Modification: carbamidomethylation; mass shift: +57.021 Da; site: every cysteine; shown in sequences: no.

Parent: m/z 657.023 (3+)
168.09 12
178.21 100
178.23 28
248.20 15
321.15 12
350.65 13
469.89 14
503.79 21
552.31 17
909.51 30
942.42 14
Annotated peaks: 909.51 y9, 503.79 y10^2 +P, 552.31 y11^2 +P
Possible peptides:
#1 [Acetyl]-SFLK[GG]SFPPPGPAEGLLR: 60%
Observed mass: 1968.047 Da

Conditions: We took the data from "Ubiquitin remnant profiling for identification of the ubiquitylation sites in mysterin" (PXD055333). The sample analysed here came from Homo sapiens. Conditions of this sample: strain: HEK293T; material: cells; genotype: mysterin RING finger mutant (H4014N) overexpression; extract: K-ε-GG ubiquitin remnant peptide enrichment. Enzyme used for proteolysis: trypsin. Instrument and fragmentation method: Orbitrap Fusion Lumos, HCD.